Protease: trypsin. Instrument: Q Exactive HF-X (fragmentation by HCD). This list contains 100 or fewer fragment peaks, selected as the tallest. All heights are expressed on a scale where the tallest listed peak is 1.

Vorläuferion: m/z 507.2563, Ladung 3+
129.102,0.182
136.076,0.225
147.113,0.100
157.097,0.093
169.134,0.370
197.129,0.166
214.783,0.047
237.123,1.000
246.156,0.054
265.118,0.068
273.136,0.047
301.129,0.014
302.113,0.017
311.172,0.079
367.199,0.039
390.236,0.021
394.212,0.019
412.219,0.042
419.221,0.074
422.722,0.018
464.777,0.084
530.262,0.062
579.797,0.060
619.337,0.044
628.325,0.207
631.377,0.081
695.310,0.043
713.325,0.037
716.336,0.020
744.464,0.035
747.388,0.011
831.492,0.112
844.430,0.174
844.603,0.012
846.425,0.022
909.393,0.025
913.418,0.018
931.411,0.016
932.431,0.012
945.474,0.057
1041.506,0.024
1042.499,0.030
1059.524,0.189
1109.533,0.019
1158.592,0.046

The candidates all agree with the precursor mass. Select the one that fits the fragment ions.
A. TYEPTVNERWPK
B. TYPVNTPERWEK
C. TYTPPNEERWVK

Select B (TYPVNTPERWEK).

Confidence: very high
Matched peaks:
* 129.102 = y(1)-H2O
* 136.076 = immonium Y
* 147.113 = y(1)
* 169.134 = int PV-CO
* 197.129 = int PV
* 237.123 = a(2)
* 265.118 = b(2)
* 311.172 = int PVN
* 412.219 = int PVNT
* 419.221 = y(10) 3+
* 422.722 = y(6) 2+
* 530.262 = y(8) 2+
* 579.797 = y(9) 2+
* 628.325 = y(10) 2+
* 747.388 = y(5)
* 844.430 = y(6)
* 945.474 = y(7)
* 1041.506 = b(9)-NH3
* 1042.499 = y(8)-NH3
* 1059.524 = y(8)
* 1158.592 = y(9)